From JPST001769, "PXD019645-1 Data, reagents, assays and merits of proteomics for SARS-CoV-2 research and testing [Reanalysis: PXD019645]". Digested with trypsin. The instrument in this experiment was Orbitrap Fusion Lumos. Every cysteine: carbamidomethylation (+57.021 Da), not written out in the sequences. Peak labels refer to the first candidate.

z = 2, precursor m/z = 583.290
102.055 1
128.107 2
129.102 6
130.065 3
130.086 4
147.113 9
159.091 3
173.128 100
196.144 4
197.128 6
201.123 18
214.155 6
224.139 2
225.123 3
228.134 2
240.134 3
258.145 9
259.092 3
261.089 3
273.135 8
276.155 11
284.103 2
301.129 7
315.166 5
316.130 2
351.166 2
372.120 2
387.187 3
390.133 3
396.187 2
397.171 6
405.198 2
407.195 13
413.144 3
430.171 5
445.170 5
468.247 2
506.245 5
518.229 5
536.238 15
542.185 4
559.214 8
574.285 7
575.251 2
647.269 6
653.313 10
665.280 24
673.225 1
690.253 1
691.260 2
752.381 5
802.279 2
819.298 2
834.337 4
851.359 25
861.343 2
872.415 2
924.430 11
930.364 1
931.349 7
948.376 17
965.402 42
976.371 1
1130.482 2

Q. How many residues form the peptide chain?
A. Length: 10 residues.

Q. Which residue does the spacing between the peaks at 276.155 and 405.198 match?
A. Gap of 129.043 observed, consistent with residue mass 129.043 for glutamate (E).

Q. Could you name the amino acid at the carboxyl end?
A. Lysine (K).

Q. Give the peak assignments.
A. 147.113 -> y1 | 276.155 -> y2 | 405.198 -> y3 | 506.245 -> y4 | 653.313 -> y5 | 752.381 -> y6 | 924.430 -> y8 | 129.102 -> y1-H2O | 130.086 -> y1-NH3 | 258.145 -> y2-H2O | 387.187 -> y3-H2O | 224.139 -> b2-H2O | 225.123 -> b2-NH3 | 396.187 -> b4-H2O | 397.171 -> b4-NH3 | 872.415 -> b8-H2O | 214.155 -> a2 | 574.285 -> parent-H2O++ | 102.055 -> immonium E

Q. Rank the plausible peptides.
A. QLGDVFTEEK (prob. 99%)

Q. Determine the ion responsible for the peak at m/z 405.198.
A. The peak at m/z 405.198 is assigned to y3, which represents the last 3 residues (EEK), charge 1+.

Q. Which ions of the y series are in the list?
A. y1, y2, y3, y4, y5, y6 and y8.

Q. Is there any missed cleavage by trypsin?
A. Missed cleavages: none.